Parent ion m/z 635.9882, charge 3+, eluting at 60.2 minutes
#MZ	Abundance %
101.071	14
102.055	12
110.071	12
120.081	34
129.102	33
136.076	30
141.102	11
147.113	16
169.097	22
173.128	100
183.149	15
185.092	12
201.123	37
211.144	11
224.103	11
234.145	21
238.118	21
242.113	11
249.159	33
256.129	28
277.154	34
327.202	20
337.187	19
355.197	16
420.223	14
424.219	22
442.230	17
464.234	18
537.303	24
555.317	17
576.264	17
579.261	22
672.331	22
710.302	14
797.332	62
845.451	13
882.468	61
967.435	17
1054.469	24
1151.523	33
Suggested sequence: TVPASVSLPSGISMDTESK
ID confidence: 0.99
Mods: none
Molecular formula: C80H136N20O31S
Matched intensity: 66%
Bonds covered: 11 of 18
Organism: Homo sapiens
Neutral mass: 1904.943 Da
Order not shown by the fragments: T1-V2, P3-V6, S7-L8, G11-I12, T16-E17
Interpreted peaks:
  173.128 a2
  797.332 y7
  201.123 b2
  1151.523 y11
  129.102 y1-H2O
  256.129 PAS internal
  1054.469 y10
  537.303 b6-H2O
  579.261 y5
  169.097 PA internal
  238.118 PAS-H2O internal
  234.145 y2
  464.234 y4
  442.230 PASVS internal
  967.435 y9
  576.264 y11 2+
  555.317 b6
  355.197 VPAS internal
  147.113 y1
  183.149 LP-CO internal
  710.302 y6
  185.092 PS internal
  102.055 Imm-E
  224.103 PSG-H2O internal
  211.144 LP internal
  242.113 PSG internal
  141.102 PA-CO internal

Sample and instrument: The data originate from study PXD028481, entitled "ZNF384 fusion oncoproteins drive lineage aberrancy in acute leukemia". organism=Homo sapiens. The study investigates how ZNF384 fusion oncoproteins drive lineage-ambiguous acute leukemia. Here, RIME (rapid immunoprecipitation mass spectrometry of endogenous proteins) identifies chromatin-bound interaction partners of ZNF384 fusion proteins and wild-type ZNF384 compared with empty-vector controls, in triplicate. The sample: extract: RIME chromatin immunoprecipitation. Enzymatic digestion was performed using trypsin. The spectra come from Q Exactive, and fragmentation was by HCD.